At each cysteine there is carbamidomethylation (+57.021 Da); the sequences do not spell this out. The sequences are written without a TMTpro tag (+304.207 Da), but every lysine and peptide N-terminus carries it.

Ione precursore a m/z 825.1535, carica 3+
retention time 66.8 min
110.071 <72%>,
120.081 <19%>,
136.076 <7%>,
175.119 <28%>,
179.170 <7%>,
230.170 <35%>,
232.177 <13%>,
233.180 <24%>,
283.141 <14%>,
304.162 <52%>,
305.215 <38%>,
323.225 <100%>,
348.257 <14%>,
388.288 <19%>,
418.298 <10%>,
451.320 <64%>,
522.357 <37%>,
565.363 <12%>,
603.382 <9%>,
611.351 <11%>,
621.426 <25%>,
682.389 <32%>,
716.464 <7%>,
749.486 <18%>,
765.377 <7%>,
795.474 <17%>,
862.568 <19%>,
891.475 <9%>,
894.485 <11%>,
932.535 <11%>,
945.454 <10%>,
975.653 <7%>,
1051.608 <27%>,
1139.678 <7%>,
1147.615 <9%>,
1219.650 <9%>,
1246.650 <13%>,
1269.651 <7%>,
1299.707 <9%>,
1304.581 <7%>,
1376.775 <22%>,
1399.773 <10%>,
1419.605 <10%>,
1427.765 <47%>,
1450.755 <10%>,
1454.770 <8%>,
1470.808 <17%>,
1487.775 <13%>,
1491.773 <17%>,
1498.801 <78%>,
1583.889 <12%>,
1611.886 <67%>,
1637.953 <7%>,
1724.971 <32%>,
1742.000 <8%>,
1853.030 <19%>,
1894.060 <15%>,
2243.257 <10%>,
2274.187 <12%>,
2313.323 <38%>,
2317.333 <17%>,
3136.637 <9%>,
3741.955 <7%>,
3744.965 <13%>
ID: LKCECQALLQVAK
Reliability: 0.99
Not ruled out: none found
Modified residues: only the fixed ones
Molecular formula: C90[13C]21H192N22[15N]6O29S2
Error: +0.3 ppm
Intensity explained: 39%
Backbone bonds with an ion: 10 of 12
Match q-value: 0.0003
Observed mass: 2472.439 Da
Annotation:
* 305.215 = tag ion
* 418.298 = b1
* 451.320 = y1
* 522.357 = y2
* 621.426 = y3
* 749.486 = y4
* 862.568 = y5
* 975.653 = y6
* 1139.678 = b4
* 1299.707 = b5
* 1399.773 = a6
* 1427.765 = b6
* 1470.808 = a7
* 1498.801 = b7
* 1583.889 = a8
* 1611.886 = b8
* 1724.971 = b9
* 1853.030 = b10

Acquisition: Species of origin: Rattus norvegicus. The sample: material: hippocampus; time: aged (70 weeks old at start); tmt mix: ethanol gavage and water gavage rats; fraction: 18. Peptides were produced with trypsin as the protease. Instrument: Q Exactive HF.